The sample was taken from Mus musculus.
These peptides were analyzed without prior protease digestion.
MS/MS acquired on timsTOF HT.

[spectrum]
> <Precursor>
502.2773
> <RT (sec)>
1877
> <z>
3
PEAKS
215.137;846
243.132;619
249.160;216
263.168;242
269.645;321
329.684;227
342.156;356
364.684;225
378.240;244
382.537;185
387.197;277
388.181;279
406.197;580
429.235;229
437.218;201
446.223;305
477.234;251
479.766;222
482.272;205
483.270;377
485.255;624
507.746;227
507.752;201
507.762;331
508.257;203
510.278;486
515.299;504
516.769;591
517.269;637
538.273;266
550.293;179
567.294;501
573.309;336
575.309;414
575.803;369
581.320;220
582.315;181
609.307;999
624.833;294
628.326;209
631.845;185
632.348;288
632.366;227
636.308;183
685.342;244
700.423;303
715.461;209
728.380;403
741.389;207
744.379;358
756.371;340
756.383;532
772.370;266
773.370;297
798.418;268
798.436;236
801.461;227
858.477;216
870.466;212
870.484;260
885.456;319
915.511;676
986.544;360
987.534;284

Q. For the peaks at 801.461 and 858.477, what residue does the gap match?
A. That is a gap of 57.016, so it matches glycine (G) (residue mass 57.021).

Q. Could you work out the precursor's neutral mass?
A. Neutral mass: 1503.810 Da; formula: (m/z − 1.00728) × 3.

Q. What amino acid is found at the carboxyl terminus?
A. V, that is, valine.

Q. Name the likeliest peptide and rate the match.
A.
#1 IELYAGGTKGHFLV	99%

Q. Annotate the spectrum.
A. a2 (215.137), b2 (243.132), internal GHF (342.156), y3 (378.240), internal ELY (406.197), internal ELYA (477.234), y10-NH3++ (485.255), y4 (515.299), y11++ (575.309), y12++ (631.845), y12++ M+1 (632.348), y6 (700.423), y7 (801.461), y8 (858.477), y9 (915.511), y10 (986.544)

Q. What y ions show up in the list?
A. y3, y4, y6, y7, y8, y9, y10, y11 and y12.

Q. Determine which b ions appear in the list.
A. b2.

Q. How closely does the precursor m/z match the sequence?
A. Since the calculated m/z is 502.2768, the error works out to +1.0 ppm.

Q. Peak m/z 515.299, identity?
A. m/z 515.299 corresponds to y4, i.e. the last 4 residues (HFLV), charge 1+.